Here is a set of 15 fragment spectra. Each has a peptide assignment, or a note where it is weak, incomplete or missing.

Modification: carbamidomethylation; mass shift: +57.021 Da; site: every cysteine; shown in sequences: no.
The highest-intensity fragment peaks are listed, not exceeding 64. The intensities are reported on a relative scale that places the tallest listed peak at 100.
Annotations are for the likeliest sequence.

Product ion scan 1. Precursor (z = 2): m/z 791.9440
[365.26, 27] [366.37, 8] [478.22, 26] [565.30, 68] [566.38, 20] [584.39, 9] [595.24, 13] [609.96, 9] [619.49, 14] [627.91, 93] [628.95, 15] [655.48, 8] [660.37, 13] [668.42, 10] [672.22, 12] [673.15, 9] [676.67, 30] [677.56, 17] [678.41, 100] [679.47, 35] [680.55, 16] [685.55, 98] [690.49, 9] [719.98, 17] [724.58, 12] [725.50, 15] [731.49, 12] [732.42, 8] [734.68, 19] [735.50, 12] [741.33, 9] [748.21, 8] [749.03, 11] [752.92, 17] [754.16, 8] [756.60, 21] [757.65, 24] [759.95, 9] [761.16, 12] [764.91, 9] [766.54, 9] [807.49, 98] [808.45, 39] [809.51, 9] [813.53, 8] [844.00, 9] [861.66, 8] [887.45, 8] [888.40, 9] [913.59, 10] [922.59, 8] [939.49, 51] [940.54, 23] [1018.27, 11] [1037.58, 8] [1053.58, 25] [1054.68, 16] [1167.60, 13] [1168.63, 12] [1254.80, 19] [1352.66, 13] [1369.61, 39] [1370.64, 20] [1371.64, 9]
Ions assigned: y3 365.26, y4 478.22, y5 565.30, y6 678.41, y7 807.49, y8 939.49, y9 1053.58, y10 1167.60, y10++ 584.39, y11 1254.80, y11++ 627.91, y12 1369.61, y12++ 685.55, b9 1018.27, y6-H2O 660.37, y8-NH3 922.59, y12-NH3 1352.66, b8-H2O 887.45, b8-NH3 888.40, a7 748.21, y3 M+1 366.37, y5 M+1 566.38, y6 M+1 679.47, y7 M+1 808.45, y8 M+1 940.54, y9 M+1 1054.68, y12 M+1 1370.64
Possible sequences:
1. NVDSNNK(+4.03)ELSIAIR(+6.02) - very strong, 99%
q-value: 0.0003
Protein: DNA-dependent protein kinase catalytic subunit (PRKDC, P78527)
Measured neutral mass: 1581.873 Da
Order taken from the database: N1-V2, A12-R14

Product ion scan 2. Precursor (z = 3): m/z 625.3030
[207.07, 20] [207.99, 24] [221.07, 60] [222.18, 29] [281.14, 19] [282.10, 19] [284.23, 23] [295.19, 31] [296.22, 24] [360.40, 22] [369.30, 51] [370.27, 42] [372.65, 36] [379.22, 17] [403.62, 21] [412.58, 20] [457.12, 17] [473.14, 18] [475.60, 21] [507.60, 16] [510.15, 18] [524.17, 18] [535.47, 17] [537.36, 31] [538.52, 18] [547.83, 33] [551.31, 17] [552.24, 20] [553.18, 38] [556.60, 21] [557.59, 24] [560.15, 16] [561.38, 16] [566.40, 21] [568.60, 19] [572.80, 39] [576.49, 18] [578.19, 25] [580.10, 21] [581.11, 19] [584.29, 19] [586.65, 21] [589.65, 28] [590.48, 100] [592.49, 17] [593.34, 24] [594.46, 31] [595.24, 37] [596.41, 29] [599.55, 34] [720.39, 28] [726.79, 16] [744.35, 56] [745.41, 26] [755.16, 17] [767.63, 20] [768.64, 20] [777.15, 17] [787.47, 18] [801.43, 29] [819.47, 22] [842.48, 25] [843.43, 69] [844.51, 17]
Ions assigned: y2 284.23, y6 744.35, y6++ 372.65, y7 801.43, y9++ 473.14, b5 553.18, b8 842.48, b11++ 537.36, b2-H2O 221.07, y6 M+1 745.41
Possible sequences:
1. HTSVQTTSSGSGPFTDVR(+10.01) - very weak, 35%
Measured neutral mass: 1872.887 Da

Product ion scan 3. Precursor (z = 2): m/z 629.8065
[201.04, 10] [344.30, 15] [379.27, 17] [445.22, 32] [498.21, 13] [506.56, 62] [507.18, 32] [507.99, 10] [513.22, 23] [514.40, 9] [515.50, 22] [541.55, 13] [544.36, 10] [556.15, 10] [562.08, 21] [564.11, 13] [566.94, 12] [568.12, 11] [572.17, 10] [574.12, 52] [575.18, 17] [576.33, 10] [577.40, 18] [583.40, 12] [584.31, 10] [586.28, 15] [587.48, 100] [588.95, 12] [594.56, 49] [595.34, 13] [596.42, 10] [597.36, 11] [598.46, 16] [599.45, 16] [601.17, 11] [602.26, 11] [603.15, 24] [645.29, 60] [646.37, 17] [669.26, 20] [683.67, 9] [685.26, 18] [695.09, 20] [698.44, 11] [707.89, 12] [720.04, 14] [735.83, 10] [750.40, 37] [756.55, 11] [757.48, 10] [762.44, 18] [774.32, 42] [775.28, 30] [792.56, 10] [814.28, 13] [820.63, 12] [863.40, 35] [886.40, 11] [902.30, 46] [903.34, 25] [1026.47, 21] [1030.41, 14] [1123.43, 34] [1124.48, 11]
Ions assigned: y2 344.30, y3 445.22, y4 574.12, y5 645.29, y6 774.32, y7 902.30, y8 1030.41, b6 685.26, b7 814.28, a2 201.04, a5 586.28, y4 M+1 575.18, y5 M+1 646.37, y7 M+1 903.34
Possible sequences:
1. DLQQEAETYR(+6.02) - very strong, 99%
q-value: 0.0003
Protein: Golgin subfamily A member 4 (GOLGA4, Q13439)
Measured neutral mass: 1257.598 Da
Order taken from the database: D1-L2, Y9-R10

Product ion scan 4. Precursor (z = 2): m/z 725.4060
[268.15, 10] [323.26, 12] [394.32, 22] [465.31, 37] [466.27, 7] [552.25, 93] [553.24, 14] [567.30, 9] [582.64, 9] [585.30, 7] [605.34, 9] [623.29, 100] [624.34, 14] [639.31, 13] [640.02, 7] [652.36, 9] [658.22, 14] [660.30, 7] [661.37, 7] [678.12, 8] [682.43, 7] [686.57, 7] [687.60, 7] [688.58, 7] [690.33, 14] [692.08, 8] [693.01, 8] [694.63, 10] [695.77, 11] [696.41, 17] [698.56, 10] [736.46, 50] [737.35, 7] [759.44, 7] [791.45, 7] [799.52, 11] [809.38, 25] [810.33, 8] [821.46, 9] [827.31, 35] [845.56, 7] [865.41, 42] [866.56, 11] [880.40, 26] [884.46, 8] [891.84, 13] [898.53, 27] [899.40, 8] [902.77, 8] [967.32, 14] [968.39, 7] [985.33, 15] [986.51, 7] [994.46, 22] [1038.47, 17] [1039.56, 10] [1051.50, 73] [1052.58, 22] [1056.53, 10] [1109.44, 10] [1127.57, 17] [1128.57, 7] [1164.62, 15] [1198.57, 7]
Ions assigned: y3 323.26, y4 394.32, y5 465.31, y6 552.25, y7 623.29, y8 736.46, y9 865.41, y10 994.46, y11 1051.50, y12 1164.62, y13++ 639.31, b6 585.30, b8 827.31, b9 898.53, b10 985.33, b11 1056.53, b12 1127.57, b13 1198.57, y7-H2O 605.34, b3-H2O 268.15, b6-H2O 567.30, b7-H2O 696.41, b8-H2O 809.38, b9-H2O 880.40, b11-H2O 1038.47, b12-H2O 1109.44, y5 M+1 466.27, y6 M+1 553.24, y7 M+1 624.34, y8 M+1 737.35, b8-H2O M+1 810.33, y9 M+1 866.56, b9 M+1 899.40, b10 M+1 986.51, b11-H2O M+1 1039.56, y11 M+1 1052.58, b12 M+1 1128.57
Possible sequences:
1. ATLLGEELASAAAAR(+6.02) - very strong, 99%
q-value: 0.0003
Protein: Calcium-binding and coiled-coil domain-containing protein 1 (CALCOCO1, Q9P1Z2)
Measured neutral mass: 1448.797 Da
Order taken from the database: A1-T2, A14-R15

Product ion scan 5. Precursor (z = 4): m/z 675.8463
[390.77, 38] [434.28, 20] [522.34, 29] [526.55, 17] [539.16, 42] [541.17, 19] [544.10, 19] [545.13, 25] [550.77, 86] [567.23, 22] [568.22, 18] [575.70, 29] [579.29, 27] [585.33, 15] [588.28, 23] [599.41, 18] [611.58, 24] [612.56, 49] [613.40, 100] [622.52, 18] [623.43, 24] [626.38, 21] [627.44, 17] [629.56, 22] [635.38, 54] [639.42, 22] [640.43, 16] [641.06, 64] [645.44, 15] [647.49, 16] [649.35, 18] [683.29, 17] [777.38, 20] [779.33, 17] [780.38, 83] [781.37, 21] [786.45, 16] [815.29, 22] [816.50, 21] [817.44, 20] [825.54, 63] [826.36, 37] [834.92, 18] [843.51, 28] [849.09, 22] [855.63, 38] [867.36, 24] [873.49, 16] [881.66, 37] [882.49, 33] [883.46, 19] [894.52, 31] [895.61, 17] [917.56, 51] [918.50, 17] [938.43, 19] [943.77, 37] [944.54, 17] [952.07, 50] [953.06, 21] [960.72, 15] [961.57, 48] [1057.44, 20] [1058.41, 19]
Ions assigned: y5 539.16, y6 626.38, y7 683.29, y8 780.38, y8++ 390.77, y9 867.36, y10 938.43, b17++ 825.54, b17+++ 550.77, b19++ 917.56, b20+++ 641.06, y5-NH3 522.34, y8 M+1 781.37
Possible sequences:
1. HPGAHQGNLASGLHSNAIASPGSPSLGR(+10.01) - strong, 90%
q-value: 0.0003
Protein: Tensin-1 (TNS1, Q9HBL0)
Measured neutral mass: 2699.356 Da
Order taken from the database: H1-A17, P24-R28

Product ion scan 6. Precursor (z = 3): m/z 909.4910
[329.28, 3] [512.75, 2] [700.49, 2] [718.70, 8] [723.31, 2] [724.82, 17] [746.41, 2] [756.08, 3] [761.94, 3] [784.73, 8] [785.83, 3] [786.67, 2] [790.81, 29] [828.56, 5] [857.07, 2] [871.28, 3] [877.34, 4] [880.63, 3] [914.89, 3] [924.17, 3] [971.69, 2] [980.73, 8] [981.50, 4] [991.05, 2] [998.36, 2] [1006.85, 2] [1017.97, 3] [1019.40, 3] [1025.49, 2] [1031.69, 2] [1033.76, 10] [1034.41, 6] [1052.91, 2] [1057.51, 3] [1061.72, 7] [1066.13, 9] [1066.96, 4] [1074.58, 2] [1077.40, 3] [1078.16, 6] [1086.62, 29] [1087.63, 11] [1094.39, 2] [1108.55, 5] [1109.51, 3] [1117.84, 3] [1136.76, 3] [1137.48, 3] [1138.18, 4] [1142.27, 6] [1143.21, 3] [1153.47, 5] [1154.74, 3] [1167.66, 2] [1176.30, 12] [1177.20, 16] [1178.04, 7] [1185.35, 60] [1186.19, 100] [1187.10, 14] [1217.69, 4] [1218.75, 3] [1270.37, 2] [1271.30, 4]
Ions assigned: y11 1217.69, y16++ 924.17, y17++ 980.73, y19++ 1086.62, y19+++ 724.82, y21++ 1185.35, y21+++ 790.81, b11 1153.47, y11 M+1 1218.75
Possible sequences:
1. VSGLPTPDLSWQLDGK(+8.01)PVR(+10.01)PDSAHK(+8.01) - strong, 90%
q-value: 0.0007
Protein: Palladin (PALLD, Q8WX93)
Measured neutral mass: 2725.451 Da
Order taken from the database: V1-L4, P5-T6, P7-D8, S10-W11, Q12-D14, G15-K25

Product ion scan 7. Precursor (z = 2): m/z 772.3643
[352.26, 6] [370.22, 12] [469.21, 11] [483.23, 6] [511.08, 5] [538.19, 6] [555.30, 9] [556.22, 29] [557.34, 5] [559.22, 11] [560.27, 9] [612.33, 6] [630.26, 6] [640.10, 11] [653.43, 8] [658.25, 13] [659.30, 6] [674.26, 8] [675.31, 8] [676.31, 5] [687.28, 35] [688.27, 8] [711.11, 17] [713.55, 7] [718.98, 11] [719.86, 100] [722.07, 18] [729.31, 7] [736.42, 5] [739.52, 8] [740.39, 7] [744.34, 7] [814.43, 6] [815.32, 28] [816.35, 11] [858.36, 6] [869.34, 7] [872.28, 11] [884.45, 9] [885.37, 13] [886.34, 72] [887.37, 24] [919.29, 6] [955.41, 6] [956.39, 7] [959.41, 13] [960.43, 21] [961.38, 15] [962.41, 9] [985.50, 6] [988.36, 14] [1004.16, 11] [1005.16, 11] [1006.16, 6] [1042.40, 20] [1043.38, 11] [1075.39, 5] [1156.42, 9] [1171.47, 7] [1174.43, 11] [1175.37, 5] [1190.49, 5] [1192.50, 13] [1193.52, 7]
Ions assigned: y3 370.22, y4 469.21, y5 556.22, y6 687.28, y7 815.32, y8 886.34, y9 985.50, y10 1042.40, y11 1171.47, b5 559.22, b6 658.25, b7 729.31, b9 988.36, b10 1075.39, b11 1174.43, y5-H2O 538.19, y8-NH3 869.34, b11-H2O 1156.42, a6 630.26, y5 M+1 557.34, b6 M+1 659.30, y6 M+1 688.27, y7 M+1 816.35, y8 M+1 887.37, y10 M+1 1043.38, b11 M+1 1175.37
Possible sequences:
1. GWEEGVAQMSVGQR(+10.01) - very strong, 99%
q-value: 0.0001
Protein: Peptidyl-prolyl cis-trans isomerase FKBP1A (FKBP1A, P62942)
Measured neutral mass: 1542.714 Da
Order taken from the database: G1-E3, G12-R14

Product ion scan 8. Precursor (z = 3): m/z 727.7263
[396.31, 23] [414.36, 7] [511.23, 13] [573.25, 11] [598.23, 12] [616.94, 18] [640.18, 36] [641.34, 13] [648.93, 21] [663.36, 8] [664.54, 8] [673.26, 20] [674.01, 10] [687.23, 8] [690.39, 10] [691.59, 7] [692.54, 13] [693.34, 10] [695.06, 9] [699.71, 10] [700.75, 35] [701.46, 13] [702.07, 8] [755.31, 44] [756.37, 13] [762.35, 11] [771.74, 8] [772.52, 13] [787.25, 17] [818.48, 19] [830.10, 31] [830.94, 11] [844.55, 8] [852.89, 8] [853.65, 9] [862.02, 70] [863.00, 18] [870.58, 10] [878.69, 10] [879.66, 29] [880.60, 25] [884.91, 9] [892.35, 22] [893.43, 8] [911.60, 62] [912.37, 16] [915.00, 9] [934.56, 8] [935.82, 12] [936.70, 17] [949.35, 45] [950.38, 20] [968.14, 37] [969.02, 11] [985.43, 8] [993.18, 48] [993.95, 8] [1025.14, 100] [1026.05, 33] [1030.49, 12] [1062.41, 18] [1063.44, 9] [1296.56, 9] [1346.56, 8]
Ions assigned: y3 396.31, y4 511.23, y5 640.18, y6 755.31, y7 892.35, y8 949.35, y9 1062.41, y11 1296.56, y11++ 648.93, y14++ 818.48, y15++ 862.02, y16++ 911.60, y17++ 968.14, y18++ 1025.14, b7 772.52, b11++ 616.94, b14++ 771.74, y15-H2O++ 852.89, y13++ or b14-H2O++ 762.35, y6 M+1 756.37, y9 M+1 1063.44
Possible sequences:
1. K(+4.03)NIVSLLLSM(+15.99)LGHDEDNTR(+6.02) - very strong, 99%
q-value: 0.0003
Protein: Stalled ribosome sensor GCN1 (GCN1, Q92616)
Measured neutral mass: 2180.157 Da
Order taken from the database: S9-M10, N17-R19

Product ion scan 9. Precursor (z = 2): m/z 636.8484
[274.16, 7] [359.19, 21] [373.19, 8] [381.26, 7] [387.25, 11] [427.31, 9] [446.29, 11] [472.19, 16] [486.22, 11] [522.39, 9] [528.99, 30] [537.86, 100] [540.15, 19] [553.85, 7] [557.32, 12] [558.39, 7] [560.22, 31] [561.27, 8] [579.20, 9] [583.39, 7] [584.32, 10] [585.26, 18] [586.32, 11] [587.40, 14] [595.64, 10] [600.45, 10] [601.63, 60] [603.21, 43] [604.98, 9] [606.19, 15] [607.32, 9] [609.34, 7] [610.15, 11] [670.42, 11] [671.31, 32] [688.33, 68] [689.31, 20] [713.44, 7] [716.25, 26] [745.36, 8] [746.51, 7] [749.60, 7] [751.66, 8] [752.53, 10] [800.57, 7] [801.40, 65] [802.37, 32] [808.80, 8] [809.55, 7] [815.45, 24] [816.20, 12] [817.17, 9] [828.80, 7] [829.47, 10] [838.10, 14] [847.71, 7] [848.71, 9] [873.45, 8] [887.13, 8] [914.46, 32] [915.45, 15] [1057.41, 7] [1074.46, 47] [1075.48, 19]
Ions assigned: y4 446.29, y5 560.22, y6 688.33, y7 801.40, y8 914.46, y9 1074.46, y9++ 537.86, y10++ 587.40, b3 359.19, b4 472.19, b5 585.26, b6 713.44, y6-NH3 671.31, y9-NH3 1057.41, a5 557.32, y5 M+1 561.27, y6 M+1 689.31, y7 M+1 802.37, y8 M+1 915.45, y9 M+1 1075.48
Possible sequences:
1. VVCLIQNGSFK(+8.01) - very strong, 99%
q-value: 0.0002
Protein: Signal recognition particle subunit SRP72 (SRP72, O76094)
Measured neutral mass: 1271.682 Da
Order taken from the database: G8-K11

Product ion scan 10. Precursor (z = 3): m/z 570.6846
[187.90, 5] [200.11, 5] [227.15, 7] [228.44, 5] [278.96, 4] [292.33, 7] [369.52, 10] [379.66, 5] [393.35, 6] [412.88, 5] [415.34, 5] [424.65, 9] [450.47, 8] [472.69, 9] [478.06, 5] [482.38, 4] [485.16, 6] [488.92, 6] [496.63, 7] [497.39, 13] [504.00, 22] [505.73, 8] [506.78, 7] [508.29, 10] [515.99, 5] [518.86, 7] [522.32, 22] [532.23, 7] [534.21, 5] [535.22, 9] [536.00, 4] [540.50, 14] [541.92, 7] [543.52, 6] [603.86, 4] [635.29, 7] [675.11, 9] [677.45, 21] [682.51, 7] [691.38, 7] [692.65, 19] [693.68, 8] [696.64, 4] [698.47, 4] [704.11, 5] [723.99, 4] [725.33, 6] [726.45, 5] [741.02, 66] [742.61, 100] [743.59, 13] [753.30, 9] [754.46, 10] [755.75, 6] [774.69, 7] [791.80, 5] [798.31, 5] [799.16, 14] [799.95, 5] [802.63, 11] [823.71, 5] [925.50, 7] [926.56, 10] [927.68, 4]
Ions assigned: y4 508.29, y7++ 415.34, y9++ 522.32, y13++ 742.61, y14++ 799.16, b2 227.15, b14-H2O++ 754.46
Possible sequences:
1. ILVDLLTLAHLHVSR(+10.01) - very strong, 99%
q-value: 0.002
Protein: DnaJ homolog subfamily C member 13 (DNAJC13, O75165)
Measured neutral mass: 1709.032 Da
Order taken from the database: V3-L6, T7-L8, A9-L11, H12-R15

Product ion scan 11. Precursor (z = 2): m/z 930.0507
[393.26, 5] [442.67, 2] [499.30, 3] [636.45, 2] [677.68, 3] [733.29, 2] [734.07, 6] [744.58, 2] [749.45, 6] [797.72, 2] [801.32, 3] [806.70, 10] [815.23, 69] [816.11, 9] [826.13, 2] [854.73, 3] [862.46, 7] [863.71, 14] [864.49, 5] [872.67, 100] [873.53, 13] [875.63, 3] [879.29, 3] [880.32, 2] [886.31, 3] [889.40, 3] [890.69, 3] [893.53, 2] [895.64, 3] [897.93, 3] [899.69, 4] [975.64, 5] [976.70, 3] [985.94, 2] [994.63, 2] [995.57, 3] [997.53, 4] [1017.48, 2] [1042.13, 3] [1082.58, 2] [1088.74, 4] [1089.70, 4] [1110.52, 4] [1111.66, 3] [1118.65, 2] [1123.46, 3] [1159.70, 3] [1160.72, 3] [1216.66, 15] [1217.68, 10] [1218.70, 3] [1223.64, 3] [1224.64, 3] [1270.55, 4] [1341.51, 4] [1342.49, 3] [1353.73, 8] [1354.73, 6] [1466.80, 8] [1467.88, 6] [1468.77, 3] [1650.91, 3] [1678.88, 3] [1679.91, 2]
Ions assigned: y5 636.45, y6 749.45, y7 862.46, y8 975.64, y9 1088.74, y10 1159.70, y11 1216.66, y12 1353.73, y14++ 815.23, y15++ 872.67, b9 997.53, b10 1110.52, b11 1223.64, b15 1678.88, y15-H2O++ 863.71, a10 1082.58, a15 1650.91, b13 or y13 1466.80, y8 M+1 976.70, b10 M+1 1111.66, y11 M+1 1217.68, b11 M+1 1224.64, y12 M+1 1354.73, b15 M+1 1679.91
Possible sequences:
1. DDR(+6.02)IHGALLILNELVR(+6.02) - very strong, 99%
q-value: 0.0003
Protein: Serine/threonine-protein kinase mTOR (MTOR, P42345)
Measured neutral mass: 1858.087 Da
Order taken from the database: R3-I4, N12-V15

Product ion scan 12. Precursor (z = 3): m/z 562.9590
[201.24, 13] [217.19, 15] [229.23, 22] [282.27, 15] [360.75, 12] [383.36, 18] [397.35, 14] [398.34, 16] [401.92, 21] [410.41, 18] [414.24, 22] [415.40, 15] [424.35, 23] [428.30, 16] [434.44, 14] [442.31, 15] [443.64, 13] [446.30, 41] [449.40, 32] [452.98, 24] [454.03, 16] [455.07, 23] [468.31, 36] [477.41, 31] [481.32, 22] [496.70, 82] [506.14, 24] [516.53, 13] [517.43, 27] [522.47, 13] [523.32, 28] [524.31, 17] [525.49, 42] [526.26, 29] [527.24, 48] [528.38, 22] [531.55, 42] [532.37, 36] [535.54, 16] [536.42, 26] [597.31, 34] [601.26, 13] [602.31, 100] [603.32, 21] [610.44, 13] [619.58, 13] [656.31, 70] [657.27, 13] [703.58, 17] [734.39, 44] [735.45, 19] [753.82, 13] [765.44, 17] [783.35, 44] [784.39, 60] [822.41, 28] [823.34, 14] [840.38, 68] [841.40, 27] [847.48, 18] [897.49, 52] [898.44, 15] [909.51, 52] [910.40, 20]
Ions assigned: y2 282.27, y3 468.31, y4 597.31, y6 783.35, y7 840.38, y8++ 477.41, b7 734.39, b8 847.48, b8++ 424.35, b9++ 452.98, b10++ 481.32, b12++ 610.44, b14++ 753.82, b13++ or y13-H2O++ 703.58, b7 M+1 735.45, y7 M+1 841.40
Possible sequences:
1. TR(+6.02)VEGGQLGGEEWTR(+6.02) - very strong, 99%
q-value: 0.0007
Protein: SHC-transforming protein 1 (SHC1, P29353)
Measured neutral mass: 1685.855 Da
Order taken from the database: T1-Q7

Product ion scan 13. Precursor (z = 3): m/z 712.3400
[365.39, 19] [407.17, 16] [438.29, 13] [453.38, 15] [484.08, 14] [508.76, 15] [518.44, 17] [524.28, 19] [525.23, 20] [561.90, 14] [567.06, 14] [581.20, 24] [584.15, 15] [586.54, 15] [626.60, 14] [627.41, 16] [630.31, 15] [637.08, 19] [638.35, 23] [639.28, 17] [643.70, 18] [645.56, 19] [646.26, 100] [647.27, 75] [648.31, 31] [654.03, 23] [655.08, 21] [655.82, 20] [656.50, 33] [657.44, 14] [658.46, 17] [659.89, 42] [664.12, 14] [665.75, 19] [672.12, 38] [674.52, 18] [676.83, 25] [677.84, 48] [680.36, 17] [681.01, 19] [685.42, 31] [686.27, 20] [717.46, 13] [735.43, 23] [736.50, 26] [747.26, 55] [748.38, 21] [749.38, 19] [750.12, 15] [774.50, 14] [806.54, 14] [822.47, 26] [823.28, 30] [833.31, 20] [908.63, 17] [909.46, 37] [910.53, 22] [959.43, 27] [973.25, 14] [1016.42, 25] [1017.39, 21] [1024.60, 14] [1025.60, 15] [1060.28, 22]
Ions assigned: y5 646.26, y6 747.26, y8 959.43, y9 1016.42, y9++ 508.76, y14++ 806.54, b4 524.28, b5 638.35, b7++ 438.29, y6 M+1 748.38
Possible sequences:
1. LR(+10.01)EDNK(+8.01)TDEGPDTPSYNR(+10.01) - very strong, 99%
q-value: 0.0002
Protein: Centrosomal protein of 170 kDa (CEP170, Q5SW79)
Measured neutral mass: 2133.998 Da
Order taken from the database: L1-D4, K6-T7, D8-E9, P11-D12, P14-R18

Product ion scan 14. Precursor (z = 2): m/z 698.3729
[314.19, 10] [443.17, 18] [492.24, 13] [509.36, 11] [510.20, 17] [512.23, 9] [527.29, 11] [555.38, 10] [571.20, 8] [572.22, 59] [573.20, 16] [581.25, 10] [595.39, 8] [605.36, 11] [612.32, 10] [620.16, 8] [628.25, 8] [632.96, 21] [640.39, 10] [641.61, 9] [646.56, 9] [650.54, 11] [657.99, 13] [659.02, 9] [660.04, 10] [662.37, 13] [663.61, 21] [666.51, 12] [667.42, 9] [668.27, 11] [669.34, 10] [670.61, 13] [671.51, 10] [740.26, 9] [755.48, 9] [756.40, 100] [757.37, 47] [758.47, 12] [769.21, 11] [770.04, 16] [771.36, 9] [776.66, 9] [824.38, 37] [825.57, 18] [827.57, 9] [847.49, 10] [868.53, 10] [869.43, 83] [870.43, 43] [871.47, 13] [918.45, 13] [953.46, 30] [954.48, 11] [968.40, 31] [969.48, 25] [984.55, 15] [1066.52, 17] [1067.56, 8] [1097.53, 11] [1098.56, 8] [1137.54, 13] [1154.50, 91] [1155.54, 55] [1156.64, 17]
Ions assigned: y2 314.19, y3 443.17, y4 572.22, y6 756.40, y7 869.43, y8 968.40, y9 1097.53, y10 1154.50, b5 527.29, b6 640.39, b8 824.38, b9 953.46, y5-NH3 668.27, y10-NH3 1137.54, b5-NH3 510.20, a6 612.32, y4 M+1 573.20, y6 M+1 757.37, b8 M+1 825.57, y7 M+1 870.43, b9 M+1 954.48, y9 M+1 1098.56, y10 M+1 1155.54
Possible sequences:
1. LQGEVLALEEER(+10.01) - very strong, 99%
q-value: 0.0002
Protein: Pleckstrin homology-like domain family B member 1 (PHLDB1, Q86UU1)
Measured neutral mass: 1394.731 Da
Order taken from the database: L1-Q2, A7-L8, E11-R12

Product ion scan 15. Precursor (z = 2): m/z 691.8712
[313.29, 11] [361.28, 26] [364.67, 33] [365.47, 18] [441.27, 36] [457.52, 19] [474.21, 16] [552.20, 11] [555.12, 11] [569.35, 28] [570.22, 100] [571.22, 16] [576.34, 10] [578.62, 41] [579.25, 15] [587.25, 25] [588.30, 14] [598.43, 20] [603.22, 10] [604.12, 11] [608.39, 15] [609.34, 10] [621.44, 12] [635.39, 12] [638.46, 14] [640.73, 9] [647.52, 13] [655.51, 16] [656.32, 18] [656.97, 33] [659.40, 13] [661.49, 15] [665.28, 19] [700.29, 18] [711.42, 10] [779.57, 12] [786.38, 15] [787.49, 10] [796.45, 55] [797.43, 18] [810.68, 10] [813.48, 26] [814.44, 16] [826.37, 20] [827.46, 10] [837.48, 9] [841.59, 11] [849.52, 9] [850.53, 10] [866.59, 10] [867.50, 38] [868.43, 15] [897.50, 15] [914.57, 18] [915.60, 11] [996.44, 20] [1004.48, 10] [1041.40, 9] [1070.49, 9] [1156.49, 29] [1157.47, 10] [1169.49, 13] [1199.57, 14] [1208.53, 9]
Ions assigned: y3 313.29, y4 441.27, y5 570.22, y7 796.45, y8 867.50, y9 996.44, y10 1156.49, y10++ 578.62, y11++ 635.39, b5 587.25, b6 700.29, b7 813.48, b9 1070.49, y5 M+1 571.22, y7 M+1 797.43, b7 M+1 814.44, y8 M+1 868.43, y10 M+1 1157.47
Possible sequences:
1. LICEALIEQGAR(+10.01) - very strong, 99%
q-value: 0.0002
Protein: Ankyrin repeat domain-containing protein 50 (ANKRD50, Q9ULJ7)
Measured neutral mass: 1381.728 Da
Order taken from the database: G10-R12

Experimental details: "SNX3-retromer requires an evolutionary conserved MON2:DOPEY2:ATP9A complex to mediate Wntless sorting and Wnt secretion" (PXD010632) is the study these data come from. Organism: Homo sapiens. Recorded for this sample: strain: RPE-1; material: cell lysate; extract: GFP nanotrap immunoprecipitation; silac channels: GFP (light), GFP-SNX3 (medium), GFP-SNX12 (heavy). Proteins were cut into peptides with trypsin. Instrument = LTQ Orbitrap Velos; fragmentation = CID. Low-resolution MS/MS; allow 0.5 m/z on fragment masses.